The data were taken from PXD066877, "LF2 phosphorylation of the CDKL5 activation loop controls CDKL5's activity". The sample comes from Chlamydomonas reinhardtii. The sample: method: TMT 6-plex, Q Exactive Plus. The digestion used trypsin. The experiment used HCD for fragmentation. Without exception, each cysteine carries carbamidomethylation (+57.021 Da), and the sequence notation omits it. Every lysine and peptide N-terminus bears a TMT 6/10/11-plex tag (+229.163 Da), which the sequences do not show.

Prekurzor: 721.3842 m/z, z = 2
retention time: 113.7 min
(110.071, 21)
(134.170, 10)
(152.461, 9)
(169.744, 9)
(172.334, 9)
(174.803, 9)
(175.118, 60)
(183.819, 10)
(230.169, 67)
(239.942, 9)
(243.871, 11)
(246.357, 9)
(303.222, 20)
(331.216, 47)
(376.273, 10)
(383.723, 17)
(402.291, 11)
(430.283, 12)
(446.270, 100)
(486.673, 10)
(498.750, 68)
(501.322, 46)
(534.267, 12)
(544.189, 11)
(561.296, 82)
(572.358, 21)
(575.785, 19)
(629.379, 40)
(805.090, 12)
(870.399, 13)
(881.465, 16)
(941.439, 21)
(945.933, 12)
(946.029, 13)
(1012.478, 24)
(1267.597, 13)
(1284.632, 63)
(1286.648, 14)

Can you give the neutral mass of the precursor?
1440.754 Da = 2 × (m/z − 1.00728).

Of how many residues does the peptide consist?
Number of residues: 12.

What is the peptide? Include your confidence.
TVAAGHDDATVR [0.99]

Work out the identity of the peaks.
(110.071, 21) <imm(H)>
(134.170, 10) <n/a>
(152.461, 9) <n/a>
(169.744, 9) <n/a>
(172.334, 9) <n/a>
(174.803, 9) <n/a>
(175.118, 60) <y1>
(183.819, 10) <n/a>
(230.169, 67) <tag ion>
(239.942, 9) <n/a>
(243.871, 11) <n/a>
(246.357, 9) <n/a>
(303.222, 20) <a1>
(331.216, 47) <b1>
(376.273, 10) <n/a>
(383.723, 17) <b6^2>
(402.291, 11) <a2>
(430.283, 12) <b2>
(446.270, 100) <y4>
(486.673, 10) <n/a>
(498.750, 68) <b8^2>
(501.322, 46) <b3>
(534.267, 12) <b9^2>
(544.189, 11) <n/a>
(561.296, 82) <y5>
(572.358, 21) <b4>
(575.785, 19) <b10-H2O^2>
(629.379, 40) <b5>
(805.090, 12) <n/a>
(870.399, 13) <y8>
(881.465, 16) <b7>
(941.439, 21) <y9>
(945.933, 12) <n/a>
(946.029, 13) <n/a>
(1012.478, 24) <y10>
(1267.597, 13) <n/a>
(1284.632, 63) <n/a>
(1286.648, 14) <n/a>

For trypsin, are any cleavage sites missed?
No missed sites.

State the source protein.
Uncharacterized protein (CHLRE_10g423600v5, A0A2K3D9D5), residues 1893 to 1904.

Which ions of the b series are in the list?
b1, b2, b3, b4, b5, b6, b7, b8 and b9.

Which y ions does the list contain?
y1, y4, y5, y8, y9 and y10.